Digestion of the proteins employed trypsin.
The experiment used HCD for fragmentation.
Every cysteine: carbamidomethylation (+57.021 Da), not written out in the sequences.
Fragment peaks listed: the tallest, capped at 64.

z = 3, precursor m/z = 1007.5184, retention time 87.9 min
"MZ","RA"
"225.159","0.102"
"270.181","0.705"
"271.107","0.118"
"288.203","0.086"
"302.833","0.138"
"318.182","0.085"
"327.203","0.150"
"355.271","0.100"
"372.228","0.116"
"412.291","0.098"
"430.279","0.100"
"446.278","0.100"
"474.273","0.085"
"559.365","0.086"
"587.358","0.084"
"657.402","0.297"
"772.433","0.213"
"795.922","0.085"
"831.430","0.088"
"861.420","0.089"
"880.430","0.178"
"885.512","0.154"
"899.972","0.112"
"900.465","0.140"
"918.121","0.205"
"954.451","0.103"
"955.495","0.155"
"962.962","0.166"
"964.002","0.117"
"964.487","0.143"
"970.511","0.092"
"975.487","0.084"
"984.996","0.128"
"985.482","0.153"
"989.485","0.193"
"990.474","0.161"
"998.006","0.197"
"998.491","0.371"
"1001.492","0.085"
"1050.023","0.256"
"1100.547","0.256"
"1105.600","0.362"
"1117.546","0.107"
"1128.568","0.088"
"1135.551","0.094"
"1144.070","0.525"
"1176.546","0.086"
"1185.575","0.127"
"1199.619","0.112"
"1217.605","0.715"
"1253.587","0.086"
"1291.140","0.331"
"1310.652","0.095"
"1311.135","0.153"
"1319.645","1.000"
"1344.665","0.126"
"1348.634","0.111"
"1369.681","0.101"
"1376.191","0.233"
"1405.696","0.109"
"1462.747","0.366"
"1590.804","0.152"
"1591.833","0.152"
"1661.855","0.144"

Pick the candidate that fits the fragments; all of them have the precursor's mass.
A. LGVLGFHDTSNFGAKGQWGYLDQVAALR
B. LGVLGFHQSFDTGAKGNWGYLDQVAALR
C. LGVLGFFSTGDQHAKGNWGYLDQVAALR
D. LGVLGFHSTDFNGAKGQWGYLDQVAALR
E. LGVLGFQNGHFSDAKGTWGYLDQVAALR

Answer: C
Totals of matched b and y ions: 12 for A, 17 for B, 22 for C, 12 for D and 12 for E.

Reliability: 0.99
Fragment assignments: 288.203 = y2, 430.279 = y4, 657.402 = y6, 772.433 = y7, 885.512 = y8, 1105.600 = y10, 1405.696 = y12, 1462.747 = y13, 795.922 = y14^2, 1661.855 = y15, 831.430 = y15^2, 899.972 = y16^2, 964.002 = y17^2, 1050.023 = y19^2, 1100.547 = y20^2, 1144.070 = y21^2, 1217.605 = y22^2, 1291.140 = y23^2, 1319.645 = y24^2, 1376.191 = y25^2, 270.181 = b3, 587.358 = b6, 955.495 = y17-17^2, 1135.551 = y21-17^2, 1310.652 = y24-18^2, 1311.135 = y24-17^2, 559.365 = a6, 318.182 = int(LGF), 327.203 = int(GVLG)